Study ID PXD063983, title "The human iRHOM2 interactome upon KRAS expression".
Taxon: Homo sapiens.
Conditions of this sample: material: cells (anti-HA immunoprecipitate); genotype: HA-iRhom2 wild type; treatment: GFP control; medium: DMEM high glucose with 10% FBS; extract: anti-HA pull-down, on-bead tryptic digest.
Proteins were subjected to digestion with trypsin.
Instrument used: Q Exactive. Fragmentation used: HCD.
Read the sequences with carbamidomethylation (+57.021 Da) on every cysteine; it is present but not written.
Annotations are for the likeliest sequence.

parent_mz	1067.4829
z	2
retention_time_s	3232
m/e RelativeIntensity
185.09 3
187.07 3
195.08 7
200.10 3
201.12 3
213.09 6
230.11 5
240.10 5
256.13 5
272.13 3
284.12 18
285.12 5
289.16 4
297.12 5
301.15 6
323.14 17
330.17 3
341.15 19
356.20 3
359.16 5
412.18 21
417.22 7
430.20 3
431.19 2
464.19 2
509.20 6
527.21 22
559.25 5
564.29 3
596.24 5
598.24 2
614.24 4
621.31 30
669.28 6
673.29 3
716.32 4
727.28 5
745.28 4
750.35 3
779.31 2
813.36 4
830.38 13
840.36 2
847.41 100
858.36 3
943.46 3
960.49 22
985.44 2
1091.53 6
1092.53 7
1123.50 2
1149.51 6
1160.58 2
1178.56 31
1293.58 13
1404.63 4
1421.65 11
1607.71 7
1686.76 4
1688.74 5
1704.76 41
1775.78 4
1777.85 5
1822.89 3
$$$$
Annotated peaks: {"187.07": "int(GE)", "200.10": "int(QA)", "213.09": "b2-H2O+", "230.11": "int(TQ)", "272.13": "y2-NH3+", "284.12": "int(PGE)", "289.16": "y2+", "301.15": "int(TQA)", "341.15": "b3-H2O+", "359.16": "b3+", "412.18": "b4-H2O+", "417.22": "y3+", "430.20": "b4+", "431.19": "int(PEGF)", "527.21": "int(PGEQD)", "559.25": "int(PEGFQ)", "564.29": "y4+", "614.24": "int(PGEQDS)", "621.31": "y5+", "750.35": "y6+", "830.38": "y7-NH3+", "847.41": "y7+", "943.46": "y8-NH3+", "960.49": "y8+", "1091.53": "y9+", "1092.53": "y9+ isotope", "1178.56": "y10+", "1293.58": "y11+", "1404.63": "y12-NH3+", "1421.65": "y12+", "1607.71": "y14+", "1686.76": "y15-H2O+", "1704.76": "y15+"}
Shortlist:
1. ETQAPGEQDSMLPEGFQNR - 99%
Formula: C88H136N26O34S
Monoisotopic mass: 2132.9433 Da
Matched intensity: 76%
Backbone bonds with an ion: 14 of 18
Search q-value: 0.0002
Source protein: Inactive rhomboid protein 2 (RHBDF2, Q6PJF5)
Taxon: Homo sapiens
Observed mass: 2132.951 Da
Residues whose order the peaks leave open: E1-Q3, G6-E7, N18-R19